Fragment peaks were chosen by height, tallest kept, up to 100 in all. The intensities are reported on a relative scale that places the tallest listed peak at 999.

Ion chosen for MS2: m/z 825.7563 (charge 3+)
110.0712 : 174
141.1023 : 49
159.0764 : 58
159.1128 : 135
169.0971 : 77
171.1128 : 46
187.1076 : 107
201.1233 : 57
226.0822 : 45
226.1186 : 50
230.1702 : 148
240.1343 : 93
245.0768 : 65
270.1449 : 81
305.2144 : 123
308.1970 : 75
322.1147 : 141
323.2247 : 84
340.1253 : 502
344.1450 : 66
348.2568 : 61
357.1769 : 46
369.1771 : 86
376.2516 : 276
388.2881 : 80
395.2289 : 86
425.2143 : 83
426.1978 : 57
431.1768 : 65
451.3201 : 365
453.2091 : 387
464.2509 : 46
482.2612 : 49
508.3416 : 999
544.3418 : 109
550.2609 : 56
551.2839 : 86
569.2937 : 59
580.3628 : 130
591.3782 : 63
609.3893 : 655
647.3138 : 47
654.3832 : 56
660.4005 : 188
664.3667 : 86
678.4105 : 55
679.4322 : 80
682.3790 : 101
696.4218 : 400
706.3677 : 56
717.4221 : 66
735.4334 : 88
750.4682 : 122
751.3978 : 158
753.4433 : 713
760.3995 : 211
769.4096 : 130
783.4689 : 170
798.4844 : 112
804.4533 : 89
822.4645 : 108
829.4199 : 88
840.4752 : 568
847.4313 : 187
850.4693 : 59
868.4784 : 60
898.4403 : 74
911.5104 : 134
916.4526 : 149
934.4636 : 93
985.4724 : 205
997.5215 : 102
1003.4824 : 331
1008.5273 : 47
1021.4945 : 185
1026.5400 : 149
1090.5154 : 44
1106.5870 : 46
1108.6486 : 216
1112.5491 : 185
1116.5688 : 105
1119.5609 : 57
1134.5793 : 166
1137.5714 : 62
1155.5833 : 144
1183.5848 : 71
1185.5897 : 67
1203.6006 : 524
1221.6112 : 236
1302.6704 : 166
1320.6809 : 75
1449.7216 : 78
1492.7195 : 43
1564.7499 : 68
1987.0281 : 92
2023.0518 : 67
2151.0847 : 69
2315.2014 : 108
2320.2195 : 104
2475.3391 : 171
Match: DSHLPPLSSSLSVEDASGSTGK[+304.2071] [confident, 99%]
Formula: C98[13C]7H172N26[15N]2O40 | Error: +0.4 ppm | Explained intensity: 67% | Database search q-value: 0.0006 | Protein's organism: Rattus norvegicus | Precursor neutral mass: 2474.247 Da | Order taken from the database: D1-H3
Peak assignments: 508.3416 y2; 753.4433 y5; 609.3893 y3; 840.4752 y6; 1203.6006 b12-H2O; 340.1253 b3; 696.4218 y4; 453.2091 b4; 451.3201 y1; 1003.4824 b10-H2O; 1221.6112 b12; 760.3995 b7; 847.4313 b8; 1021.4945 b10; 110.0712 immonium H; 1302.6704 b13-H2O; 1134.5793 b11; 916.4526 b9-H2O; 1026.5400 y8; 1155.5833 y9; 322.1147 b3-H2O; 159.1128 SV-CO internal; 911.5104 y7; 305.2144 cleaved tag; 822.4645 y6-H2O; 187.1076 SV internal; 1116.5688 b11-H2O; 934.4636 b9; 829.4199 b8-H2O; 735.4334 y5-H2O; 395.2289 PPLS internal; 425.2143 a4; 1449.7216 b14; 169.0971 SV-H2O internal; 1320.6809 b13; 308.1970 LPP internal; 1564.7499 b15; 2023.0518 y18; 344.1450 VED internal; 245.0768 ED internal; 431.1768 SVED internal; 591.3782 y3-H2O; 1137.5714 y9-H2O; 569.2937 y9-H2O++; 159.0764 AS internal; 201.1233 LS internal; 550.2609 b5; 678.4105 y4-H2O; 482.2612 PPLSS internal; 647.3138 b6; 1008.5273 y8-H2O; 1106.5870 a11

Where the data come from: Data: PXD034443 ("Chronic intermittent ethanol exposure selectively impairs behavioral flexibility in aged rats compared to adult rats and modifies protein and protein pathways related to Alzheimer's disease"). Organism: Rattus norvegicus. Cleaved with trypsin. Spectra from Q Exactive HF.